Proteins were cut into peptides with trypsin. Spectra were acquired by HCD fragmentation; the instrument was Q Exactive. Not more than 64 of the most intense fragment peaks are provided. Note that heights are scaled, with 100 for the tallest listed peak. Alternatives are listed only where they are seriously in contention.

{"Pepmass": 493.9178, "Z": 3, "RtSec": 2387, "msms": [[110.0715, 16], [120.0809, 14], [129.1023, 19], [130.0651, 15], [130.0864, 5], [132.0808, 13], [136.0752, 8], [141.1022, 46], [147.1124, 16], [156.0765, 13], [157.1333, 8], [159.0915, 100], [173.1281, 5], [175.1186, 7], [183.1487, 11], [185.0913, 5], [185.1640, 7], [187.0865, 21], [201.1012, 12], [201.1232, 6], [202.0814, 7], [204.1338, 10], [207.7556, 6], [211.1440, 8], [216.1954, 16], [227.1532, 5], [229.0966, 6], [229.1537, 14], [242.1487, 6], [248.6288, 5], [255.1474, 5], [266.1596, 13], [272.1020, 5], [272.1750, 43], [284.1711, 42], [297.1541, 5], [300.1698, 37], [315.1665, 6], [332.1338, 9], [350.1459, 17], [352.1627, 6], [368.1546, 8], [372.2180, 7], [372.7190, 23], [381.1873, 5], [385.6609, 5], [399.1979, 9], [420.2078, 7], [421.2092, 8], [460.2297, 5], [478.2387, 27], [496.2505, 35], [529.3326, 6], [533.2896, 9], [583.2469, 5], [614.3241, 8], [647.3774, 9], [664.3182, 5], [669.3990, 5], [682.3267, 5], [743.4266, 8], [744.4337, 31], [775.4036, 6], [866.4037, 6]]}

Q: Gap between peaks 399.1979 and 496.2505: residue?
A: Difference 97.0526, in line with proline (P) (residue mass 97.0528).

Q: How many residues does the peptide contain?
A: A total of 12 residues.

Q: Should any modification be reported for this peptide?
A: Yes, this peptide carries deamidation on N10.

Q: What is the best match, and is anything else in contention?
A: IWISNPSWPN(+0.98)HK [0.99]

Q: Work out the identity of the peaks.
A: 110.07 (immonium H), 129.10 (y1-H2O), 130.09 (y1-NH3), 147.11 (y1), 159.09 (immonium W), 248.63 (y4²⁺), 266.16 (y2-H2O), 272.18 (a2), 284.17 (y2), 297.15 (int ISN-H2O), 300.17 (b2), 315.17 (int ISN), 350.15 (int PN(+0.98)H), 381.19 (y3-H2O), 399.20 (y3), 478.24 (y4-H2O), 496.25 (y4), 583.25 (int PSWPN(+0.98)), 614.32 (b5), 682.33 (y5)